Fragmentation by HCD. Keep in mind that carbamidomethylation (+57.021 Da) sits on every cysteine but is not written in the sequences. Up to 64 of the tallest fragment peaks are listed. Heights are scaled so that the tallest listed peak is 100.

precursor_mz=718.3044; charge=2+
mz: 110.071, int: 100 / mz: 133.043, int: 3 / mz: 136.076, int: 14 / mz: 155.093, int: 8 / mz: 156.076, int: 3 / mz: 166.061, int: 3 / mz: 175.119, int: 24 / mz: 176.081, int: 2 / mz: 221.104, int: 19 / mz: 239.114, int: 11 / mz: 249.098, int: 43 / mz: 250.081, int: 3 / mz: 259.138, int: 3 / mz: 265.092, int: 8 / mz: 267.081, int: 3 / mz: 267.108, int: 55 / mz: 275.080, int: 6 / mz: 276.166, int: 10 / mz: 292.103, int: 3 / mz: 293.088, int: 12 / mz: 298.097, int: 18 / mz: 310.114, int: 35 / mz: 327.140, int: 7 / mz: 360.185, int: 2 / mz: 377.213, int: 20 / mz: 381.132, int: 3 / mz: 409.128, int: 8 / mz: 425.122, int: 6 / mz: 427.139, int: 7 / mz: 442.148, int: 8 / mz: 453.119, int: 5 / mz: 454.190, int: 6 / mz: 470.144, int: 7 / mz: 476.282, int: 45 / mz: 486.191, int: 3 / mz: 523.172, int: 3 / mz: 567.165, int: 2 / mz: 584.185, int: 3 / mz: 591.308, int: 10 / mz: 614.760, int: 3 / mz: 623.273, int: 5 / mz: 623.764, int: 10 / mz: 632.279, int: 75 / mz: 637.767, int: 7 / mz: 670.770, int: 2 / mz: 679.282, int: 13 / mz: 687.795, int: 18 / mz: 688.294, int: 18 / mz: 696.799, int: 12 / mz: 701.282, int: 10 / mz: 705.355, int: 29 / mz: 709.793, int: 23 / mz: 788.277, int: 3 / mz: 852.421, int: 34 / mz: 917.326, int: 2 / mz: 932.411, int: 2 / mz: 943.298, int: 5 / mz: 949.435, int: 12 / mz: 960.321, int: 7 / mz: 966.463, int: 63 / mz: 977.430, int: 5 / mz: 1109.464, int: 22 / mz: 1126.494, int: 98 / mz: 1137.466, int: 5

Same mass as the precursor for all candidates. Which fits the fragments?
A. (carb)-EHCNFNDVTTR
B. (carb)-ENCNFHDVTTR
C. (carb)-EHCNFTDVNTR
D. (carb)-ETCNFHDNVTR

A, peptide (carb)-EHCNFNDVTTR. Matches (b and y ions) = 14 for A, 7 for B, 10 for C and 3 for D.

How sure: high, 99%
Annotation:
  110.071 H immonium
  1126.494 y9
  632.279 y10 2+
  966.463 y8
  476.282 y4
  310.114 b2
  852.421 y7
  705.355 y6
  175.119 y1
  709.793 prec-NH3 2+
  1109.464 y9-NH3
  377.213 y3
  298.097 internal HC
  949.435 y8-NH3
  276.166 y2
  591.308 y5
  623.764 y10-NH3 2+
  442.148 a3
  470.144 b3
  960.321 b7
  275.080 internal CN
  943.298 b7-NH3
  623.273 y10-H2O 2+
  292.103 b2-H2O
  133.043 C(cam) immonium
  584.185 b4
  259.138 y2-NH3
  360.185 y3-NH3
  567.165 b4-NH3